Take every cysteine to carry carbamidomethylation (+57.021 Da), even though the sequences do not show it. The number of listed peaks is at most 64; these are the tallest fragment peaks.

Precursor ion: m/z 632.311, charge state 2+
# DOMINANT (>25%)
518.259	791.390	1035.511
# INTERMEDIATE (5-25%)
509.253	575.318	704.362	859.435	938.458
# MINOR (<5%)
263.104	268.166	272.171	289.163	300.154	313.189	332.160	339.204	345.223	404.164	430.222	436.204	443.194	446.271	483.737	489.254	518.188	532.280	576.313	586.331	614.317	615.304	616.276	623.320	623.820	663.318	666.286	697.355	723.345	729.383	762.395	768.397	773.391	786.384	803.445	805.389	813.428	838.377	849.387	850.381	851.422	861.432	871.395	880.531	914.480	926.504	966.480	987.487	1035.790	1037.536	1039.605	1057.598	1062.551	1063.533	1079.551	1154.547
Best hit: VEPFSEETLGR - 90%
Chemical formula: C55H86N14O20; Monoisotopic mass: 1262.6143 Da; Share of listed intensity explained: 71%; Observed mass: 1262.607 Da
Peak labels: y3 at 345.22, y4 at 446.27, y5 at 575.32, y6 at 704.36, y7 at 791.39, y8 at 938.46, y9 at 1035.51, y9^2 at 518.26, y9-18^2 at 509.25, internal-PFS at 332.16
Probable co-eluting peptide: DAEGKPVPGLAPVAMQEGK (3+), giving y6 at 663.32, b7 at 697.36, b9 at 851.42, y8 at 859.44

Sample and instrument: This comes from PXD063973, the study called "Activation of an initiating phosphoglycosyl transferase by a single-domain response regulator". Source organism: Myxococcus xanthus DK 1622. Recorded for this sample: strain: DK1622 background; material: cells. The enzyme used for digestion was trypsin. The peptide ions were fragmented by HCD; the mass spectrometer was Orbitrap Exploris 480.